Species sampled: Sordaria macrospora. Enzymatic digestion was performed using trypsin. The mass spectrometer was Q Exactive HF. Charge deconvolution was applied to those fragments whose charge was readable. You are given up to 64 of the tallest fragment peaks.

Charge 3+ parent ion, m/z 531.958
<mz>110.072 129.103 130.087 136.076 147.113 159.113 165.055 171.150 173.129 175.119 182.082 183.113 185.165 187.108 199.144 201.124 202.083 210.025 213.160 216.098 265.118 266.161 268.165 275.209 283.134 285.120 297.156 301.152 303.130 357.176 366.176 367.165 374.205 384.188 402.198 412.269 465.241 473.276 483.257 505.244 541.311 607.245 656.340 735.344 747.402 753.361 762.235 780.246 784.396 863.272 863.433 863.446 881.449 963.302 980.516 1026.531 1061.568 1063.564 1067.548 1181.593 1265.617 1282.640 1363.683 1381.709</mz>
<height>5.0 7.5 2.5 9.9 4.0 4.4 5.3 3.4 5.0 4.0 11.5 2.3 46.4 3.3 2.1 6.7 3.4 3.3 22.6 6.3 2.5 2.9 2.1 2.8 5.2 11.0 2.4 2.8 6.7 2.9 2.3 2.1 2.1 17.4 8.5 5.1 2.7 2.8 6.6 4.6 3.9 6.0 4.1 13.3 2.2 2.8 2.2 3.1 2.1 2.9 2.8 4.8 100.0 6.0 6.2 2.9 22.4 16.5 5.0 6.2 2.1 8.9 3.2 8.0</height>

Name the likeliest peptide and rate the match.
LVVTNSVPQDEHKK [99%]

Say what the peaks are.
881.45 = y_7, 185.17 = a_2, 213.16 = b_2, 384.19 = y_6-NH3(2+), 735.34 = PQDEHK internal, 285.12 = TNS-H2O internal, 1282.64 = y_11, 402.20 = VTNS internal, 1381.71 = y_12, 129.10 = y_1-H2O, 303.13 = TNS internal, 201.12 = VT internal, 216.10 = TN internal, 980.52 = y_8, 1181.59 = y_10, 607.25 = PQDEH internal, 412.27 = y_3, 1067.55 = y_9, 173.13 = VT-CO internal, 110.07 = imm(H), 159.11 = SV-CO internal, 656.34 = y_5, 147.11 = y_1, 541.31 = y_4, 171.15 = VV-CO internal, 202.08 = NS internal, 187.11 = SV internal, 266.16 = HK internal, 301.15 = NSV internal, 863.43 = y_7-H2O, 275.21 = y_2, 130.09 = y_1-NH3, 183.11 = VT-H2O internal, 784.40 = y_6, 199.14 = VV internal, 1265.62 = y_11-NH3

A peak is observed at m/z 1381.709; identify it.
The peak at m/z 1381.709 belongs to y_12, i.e. the last 12 residues (VTNSVPQDEHKK), charge 1+.

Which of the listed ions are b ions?
b2.

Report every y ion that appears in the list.
y1, y2, y3, y4, y5, y6, y7, y8, y9, y10, y11 and y12.

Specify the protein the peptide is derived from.
ribose-phosphate diphosphokinase (SMACR_02469, A0A8S8ZNB0), residues 364 to 377.